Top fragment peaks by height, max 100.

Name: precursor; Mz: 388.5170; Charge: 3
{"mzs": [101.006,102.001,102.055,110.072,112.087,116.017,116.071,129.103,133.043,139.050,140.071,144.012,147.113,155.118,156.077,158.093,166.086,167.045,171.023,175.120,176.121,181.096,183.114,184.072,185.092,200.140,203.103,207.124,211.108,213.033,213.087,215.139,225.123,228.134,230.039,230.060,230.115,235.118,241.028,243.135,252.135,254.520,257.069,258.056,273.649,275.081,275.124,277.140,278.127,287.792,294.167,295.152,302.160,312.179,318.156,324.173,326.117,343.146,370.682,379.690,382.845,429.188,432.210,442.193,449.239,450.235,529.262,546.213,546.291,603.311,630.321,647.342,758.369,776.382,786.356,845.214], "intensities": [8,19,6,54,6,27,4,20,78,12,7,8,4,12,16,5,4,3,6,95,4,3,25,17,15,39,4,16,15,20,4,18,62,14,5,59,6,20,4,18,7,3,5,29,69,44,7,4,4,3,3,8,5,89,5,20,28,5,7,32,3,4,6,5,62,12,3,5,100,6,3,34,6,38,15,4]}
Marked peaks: 175.12 y1 +R, 312.18 y2 +H, 449.24 y3 +H, 225.12 y3^2+, 546.29 y4 +P, 273.65 y4^2+, 647.34 y5 +T, 324.17 y5^2+, 776.38 y6 +E, 275.08 b2 +C[Carbamidomethyl]N, 158.09 y1-NH3, 294.17 y2-H2O, 295.15 y2-NH3, 432.21 y3-NH3, 529.26 y4-NH3, 758.37 y6-H2O, 379.69 y6-H2O^2+, 257.07 b2-H2O, 258.06 b2-NH3, 133.04 a1, 382.85 precursor-NH3^3+, 200.14 internal-NI-CO, 207.12 internal-PH-CO, 215.14 internal-IE-CO, 228.13 internal-NI, 235.12 internal-PH, 243.14 internal-IE, 275.12 internal-HH, 102.06 E immonium, 110.07 H immonium, 112.09 R-NH3 immonium, 176.12 y1 M+1
Ranking: {"C[Carbamidomethyl]NIETPHHR": "very high"}
Mods: carbamidomethylation on C1; Molecular formula: C47H74N18O15S; Theoretical neutral mass: 1162.5302 Da; Precursor error: -0.9 ppm; Matched intensity: 69%; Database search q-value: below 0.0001; Protein: glutamate--tRNA ligase (NCU08894, Q1K698); Residues: 284-292; Species: Neurospora crassa

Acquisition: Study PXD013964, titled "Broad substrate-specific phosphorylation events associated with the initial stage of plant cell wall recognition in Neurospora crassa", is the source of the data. The sample comes from Neurospora crassa. The sample: strain: FGSC 2489; genotype: wild type; medium: Vogel's salts, pre-grown on 2% sucrose; treatment: cellobiose; dose: 0.5%; time: 2 minute. Proteins were subjected to digestion with trypsin. Analysis was carried out on Q Exactive.